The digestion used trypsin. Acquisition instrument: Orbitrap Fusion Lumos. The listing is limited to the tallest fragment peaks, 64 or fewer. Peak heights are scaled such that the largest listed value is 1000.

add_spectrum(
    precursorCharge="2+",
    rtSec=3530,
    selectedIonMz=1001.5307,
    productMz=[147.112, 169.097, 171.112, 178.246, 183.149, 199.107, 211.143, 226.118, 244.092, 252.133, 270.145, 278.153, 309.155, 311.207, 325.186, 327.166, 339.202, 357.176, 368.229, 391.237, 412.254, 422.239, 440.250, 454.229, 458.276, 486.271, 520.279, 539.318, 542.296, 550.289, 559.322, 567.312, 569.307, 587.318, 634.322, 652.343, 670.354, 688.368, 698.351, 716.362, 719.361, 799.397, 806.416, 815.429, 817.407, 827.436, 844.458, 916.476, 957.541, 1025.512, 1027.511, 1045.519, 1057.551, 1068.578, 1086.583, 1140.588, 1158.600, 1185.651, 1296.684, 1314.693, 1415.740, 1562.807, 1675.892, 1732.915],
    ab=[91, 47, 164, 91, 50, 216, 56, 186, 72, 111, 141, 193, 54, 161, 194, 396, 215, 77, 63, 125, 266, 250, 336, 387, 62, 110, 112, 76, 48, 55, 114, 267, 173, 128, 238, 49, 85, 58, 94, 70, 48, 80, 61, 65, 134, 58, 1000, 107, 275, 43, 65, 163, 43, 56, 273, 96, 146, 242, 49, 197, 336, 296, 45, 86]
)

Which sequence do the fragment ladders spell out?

Precursor (2+) at m/z 1001.5307: neutral mass 2001.047 Da.

y series, read from the C-terminus, starting from water plus a proton (19.018):
y1 147.112: +128.094 = K
y2 278.153: +131.041 = M
y3 391.237: +113.084 = L/I
y4 520.279: +129.042 = E
y5 634.322: +114.043 = N
y7 844.458: +210.136 = a gap that fits L/I + P (order open)
y8 957.541: +113.083 = L/I
y9 1086.583: +129.042 = E
y10 1185.651: +99.068 = V
y11 1314.693: +129.042 = E
y12 1415.740: +101.047 = T
y13 1562.807: +147.067 = F
y14 1675.892: +113.085 = L/I
y15 1732.915: +57.023 = G
Interval from the last y ion to the full peptide (MH+): 269.14 = an open gap

Start at 1.007 (a proton) and follow the b series from the N-terminus:
b2 199.107: +198.100 = a gap that fits P + T (order open)
b3 270.145: +71.038 = A
b4 327.166: +57.021 = G
b5 440.250: +113.084 = L/I
b6 587.318: +147.068 = F
b7 688.368: +101.050 = T
b8 817.407: +129.039 = E
b9 916.476: +99.069 = V
b10 1045.519: +129.043 = E
b11 1158.600: +113.081 = L/I

What the steps support is [gap 198.100]AGLFTEVEL[gap 210.136]NELMK; they leave the rest open. L stands for leucine or isoleucine, which have the same mass.

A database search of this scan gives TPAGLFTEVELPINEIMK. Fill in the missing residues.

The gap of 198.100 is TP, calculated 198.100.
The gap of 210.136 is PI, calculated 210.137.
Peptide mass: 2001.049 Da (calculated).

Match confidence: 0.99
Peak assignments:
147.112 y1
278.153 y2
391.237 y3
520.279 y4
634.322 y5
844.458 y7
957.541 y8
1086.583 y9
1185.651 y10
1314.693 y11
1415.740 y12
1562.807 y13
1675.892 y14
1732.915 y15
199.107 b2
270.145 b3
327.166 b4
440.250 b5
587.318 b6
688.368 b7
817.407 b8
916.476 b9
1045.519 b10
1158.600 b11
827.436 y7-NH3
1068.578 y9-H2O
1296.684 y11-H2O
252.133 b3-H2O
309.155 b4-H2O
422.239 b5-H2O
569.307 b6-H2O
670.354 b7-H2O
799.397 b8-H2O
1027.511 b10-H2O
1140.588 b11-H2O
171.112 a2
412.254 a5
559.322 a6
169.097 int(PA)
183.149 int(LP-CO)
211.143 int(LP)
226.118 int(PAG)
244.092 int(NE)
325.186 int(PIN)
339.202 int(PAGL)
357.176 int(INE)
454.229 int(PINE)
486.271 int(PAGLF)
567.312 int(PINEI)
698.351 int(PINEIM)